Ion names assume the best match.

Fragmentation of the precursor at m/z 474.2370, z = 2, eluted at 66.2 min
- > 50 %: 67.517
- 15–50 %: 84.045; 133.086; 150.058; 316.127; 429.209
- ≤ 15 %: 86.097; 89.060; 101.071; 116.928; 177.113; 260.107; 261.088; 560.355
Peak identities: 150.06 [y1], 316.13 [b2], 429.21 [b3], 260.11 [y2-H2O], 261.09 [y2-NH3], 84.05 [E-H2O immonium], 86.10 [L/I immonium], 101.07 [Q immonium]
Best match: WELLQQM
How sure: very likely
Mods: none
Mass error: +1.3 ppm
Matched intensity: 54%
Backbone bonds with an ion: 3 of 6
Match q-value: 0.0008
Source protein: Keratin, type II cytoskeletal 2 epidermal (KRT2, P35908)
Species: Homo sapiens
Specificity: one end was not made by the enzyme

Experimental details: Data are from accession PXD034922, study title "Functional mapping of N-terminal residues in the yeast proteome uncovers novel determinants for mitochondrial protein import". Species sampled: Saccharomyces cerevisiae. Conditions of this sample: strain: BY4741; material: cells; genotype: MAK3-protein A tagged; treatment: bait Mak3p (NatC); extract: IgG affinity purification of translating ribosomes (sel-TRAP). Digestion: trypsin. Fragmentation was carried out by HCD, with Q Exactive as the instrument.